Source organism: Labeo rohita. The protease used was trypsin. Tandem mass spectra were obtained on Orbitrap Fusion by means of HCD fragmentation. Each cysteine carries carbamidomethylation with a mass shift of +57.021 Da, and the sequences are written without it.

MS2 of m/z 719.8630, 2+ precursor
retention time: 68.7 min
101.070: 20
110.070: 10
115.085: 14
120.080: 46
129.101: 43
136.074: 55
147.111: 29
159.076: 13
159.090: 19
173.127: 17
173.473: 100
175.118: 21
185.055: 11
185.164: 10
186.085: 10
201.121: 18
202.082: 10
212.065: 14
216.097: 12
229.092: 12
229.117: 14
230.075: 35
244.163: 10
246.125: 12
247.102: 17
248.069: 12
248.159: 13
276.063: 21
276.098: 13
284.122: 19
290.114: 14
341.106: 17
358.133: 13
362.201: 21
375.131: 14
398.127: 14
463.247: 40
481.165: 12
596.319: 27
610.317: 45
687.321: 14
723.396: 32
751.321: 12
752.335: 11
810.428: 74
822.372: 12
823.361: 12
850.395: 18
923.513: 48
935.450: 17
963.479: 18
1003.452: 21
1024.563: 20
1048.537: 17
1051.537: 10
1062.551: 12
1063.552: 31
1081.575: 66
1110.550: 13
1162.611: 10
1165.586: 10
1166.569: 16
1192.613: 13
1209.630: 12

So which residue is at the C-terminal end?
Lysine (K)

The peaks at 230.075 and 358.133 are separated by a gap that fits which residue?
The peaks are 128.058 apart, matching glutamine (Q) with residue mass 128.059.

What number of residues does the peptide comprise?
13 amino acid residues.

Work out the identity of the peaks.
ion	m/z
y7	810.428
y10	1081.575
y8	923.513
Imm-F	120.080
y5	610.317
y1-H2O	129.101
y4	463.247
b2	230.075
y6	723.396
y1	147.111
y11-H2O^2+	596.319
y3	362.201
Imm-Q	101.070
y9	1024.563
internal LS	201.121
b3-NH3	341.106
internal LS-CO	173.127
b2-H2O	212.065
b4-NH3	398.127
y11-NH3	1192.613
b3	358.133
y2	248.159
internal GT	159.076
y11	1209.630
internal TN	216.097
internal QG	186.085
a2	202.082

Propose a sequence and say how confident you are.
DNQGTLSLFTNTK
Certainty: almost certain

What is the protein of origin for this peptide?
aminomethyltransferase (H4Q32_007278, A0ABQ8MFI8), residues 88 to 100.

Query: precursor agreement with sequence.
The theoretical value, m/z 719.8623, yields a relative error of +1.0 ppm.

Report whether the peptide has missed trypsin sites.
No missed sites.